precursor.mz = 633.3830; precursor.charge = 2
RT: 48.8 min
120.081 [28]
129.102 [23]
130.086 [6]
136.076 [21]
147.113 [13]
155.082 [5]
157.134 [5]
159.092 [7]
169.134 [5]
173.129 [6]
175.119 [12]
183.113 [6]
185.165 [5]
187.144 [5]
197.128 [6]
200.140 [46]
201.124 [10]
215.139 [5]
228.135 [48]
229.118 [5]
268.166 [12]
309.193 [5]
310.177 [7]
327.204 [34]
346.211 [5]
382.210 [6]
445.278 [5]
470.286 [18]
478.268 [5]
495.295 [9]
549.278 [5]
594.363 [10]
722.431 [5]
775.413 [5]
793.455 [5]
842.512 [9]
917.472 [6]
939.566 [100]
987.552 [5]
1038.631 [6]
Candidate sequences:
1) NLVPGLNLVQAK: 99%
Modified residues: none | Theoretical neutral mass: 1264.7503 Da | Intensity explained: 73% | Measured neutral mass: 1264.751 Da
Assigned peaks: y1-18 at 129.102, y1-17 at 130.086, y1 at 147.113, int(PG) at 155.082, int(VP-28) at 169.134, int(VP) at 197.128, a2 at 200.140, y2-17 at 201.124, b2 at 228.135, int(PGL) at 268.166, b3-18 at 309.193, b3-17 at 310.177, b3 at 327.204, y3 at 346.211, int(PGLN) at 382.210, y4 at 445.278, y9(2+) at 470.286, int(PGLNL) at 495.295, b6 at 594.363, y8 at 842.512, y9 at 939.566, y10 at 1038.631

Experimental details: Proteolysis: trypsin. Data acquired on Orbitrap Fusion Lumos.